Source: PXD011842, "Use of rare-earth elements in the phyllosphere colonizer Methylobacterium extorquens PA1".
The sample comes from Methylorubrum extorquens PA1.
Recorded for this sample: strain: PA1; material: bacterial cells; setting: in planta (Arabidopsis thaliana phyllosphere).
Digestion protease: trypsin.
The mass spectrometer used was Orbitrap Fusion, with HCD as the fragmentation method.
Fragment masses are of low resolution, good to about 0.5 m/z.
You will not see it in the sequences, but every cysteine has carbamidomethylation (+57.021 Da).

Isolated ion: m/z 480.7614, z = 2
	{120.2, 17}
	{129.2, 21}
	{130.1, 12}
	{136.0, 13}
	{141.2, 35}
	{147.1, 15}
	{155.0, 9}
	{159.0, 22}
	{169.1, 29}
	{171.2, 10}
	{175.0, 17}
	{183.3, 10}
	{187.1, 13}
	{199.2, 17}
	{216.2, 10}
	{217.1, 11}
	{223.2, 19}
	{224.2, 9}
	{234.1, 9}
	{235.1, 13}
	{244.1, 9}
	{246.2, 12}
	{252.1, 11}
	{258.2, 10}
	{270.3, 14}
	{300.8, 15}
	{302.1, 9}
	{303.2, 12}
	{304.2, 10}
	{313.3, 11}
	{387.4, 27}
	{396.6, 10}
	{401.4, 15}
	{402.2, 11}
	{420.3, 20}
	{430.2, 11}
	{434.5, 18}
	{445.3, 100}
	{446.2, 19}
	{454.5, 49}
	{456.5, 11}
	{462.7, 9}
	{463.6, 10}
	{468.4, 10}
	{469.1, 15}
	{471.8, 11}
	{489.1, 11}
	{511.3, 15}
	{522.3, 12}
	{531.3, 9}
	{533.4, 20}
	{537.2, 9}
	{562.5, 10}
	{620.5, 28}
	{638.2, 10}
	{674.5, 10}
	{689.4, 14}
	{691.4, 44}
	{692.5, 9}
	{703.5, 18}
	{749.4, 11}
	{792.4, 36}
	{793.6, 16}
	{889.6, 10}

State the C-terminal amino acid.
It is lysine (K).

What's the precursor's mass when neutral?
The value is 959.508 Da, the product of (m/z − 1.00728) and 2.

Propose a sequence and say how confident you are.
APTASLWSK
Certainty: 0.99

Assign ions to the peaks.
a2 = 141.2; y1 = 147.1; imm W = 159.0; b2 = 169.1; y2-H2O = 216.2; y2 = 234.1; b3-H2O = 252.1; b3 = 270.3; y3 = 420.3; y8 2+ = 445.3; prec-H2O 2+ = 471.8; y4 = 533.4; y5 = 620.5; y6 = 691.4; y6 M+1 = 692.5; y7 = 792.4; y7 M+1 = 793.6; y8 = 889.6

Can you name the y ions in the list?
y1, y2, y3, y4, y5, y6, y7 and y8.